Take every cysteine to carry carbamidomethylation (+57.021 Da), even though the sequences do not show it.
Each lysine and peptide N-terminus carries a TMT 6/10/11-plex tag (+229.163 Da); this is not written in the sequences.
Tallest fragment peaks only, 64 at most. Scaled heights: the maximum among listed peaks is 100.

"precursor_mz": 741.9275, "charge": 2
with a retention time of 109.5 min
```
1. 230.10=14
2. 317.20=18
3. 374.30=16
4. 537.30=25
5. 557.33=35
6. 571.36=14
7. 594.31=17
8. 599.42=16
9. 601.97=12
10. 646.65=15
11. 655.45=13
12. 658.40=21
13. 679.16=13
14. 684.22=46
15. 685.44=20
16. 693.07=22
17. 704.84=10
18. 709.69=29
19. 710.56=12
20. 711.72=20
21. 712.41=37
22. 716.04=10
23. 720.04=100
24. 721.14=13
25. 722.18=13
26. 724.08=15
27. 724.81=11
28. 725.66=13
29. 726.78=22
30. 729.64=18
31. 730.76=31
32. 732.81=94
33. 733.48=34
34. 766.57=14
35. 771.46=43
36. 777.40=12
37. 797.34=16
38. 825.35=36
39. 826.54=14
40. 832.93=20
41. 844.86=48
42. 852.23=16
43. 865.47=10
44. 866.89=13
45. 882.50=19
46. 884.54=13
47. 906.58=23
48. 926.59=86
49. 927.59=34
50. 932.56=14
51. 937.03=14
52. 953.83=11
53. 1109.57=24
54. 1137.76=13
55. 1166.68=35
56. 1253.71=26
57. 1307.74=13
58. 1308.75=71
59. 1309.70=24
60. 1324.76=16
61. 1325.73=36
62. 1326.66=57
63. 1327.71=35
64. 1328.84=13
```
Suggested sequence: SGPQILTPLGDR
Assignment confidence: near certain
Precursor error: -0.0 ppm; Bond coverage: 7 of 11; Protein match: NHS-like protein 3 (NHSL3, Q9P206); Protein's organism: Homo sapiens
Peak annotations:
- y5, 557.33
- y6, 658.40
- y7, 771.46
- y8, 884.54
- y10, 1109.57
- y11, 1166.68
- b1, 317.20
- b2, 374.30
- b4, 599.42
- b5, 712.41
- b7, 926.59
- b11, 1308.75
- a4, 571.36
- parent-18(2+), 732.81
- b7 13C, 927.59
- b11 13C, 1309.70

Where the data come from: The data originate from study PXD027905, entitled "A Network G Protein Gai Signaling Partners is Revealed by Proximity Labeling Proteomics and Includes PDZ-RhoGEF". organism=Homo sapiens. The sample was digested using trypsin. The mass spectrometer used was Orbitrap Fusion, with CID as the fragmentation method. The fragment scans are low resolution (about ±0.5 m/z).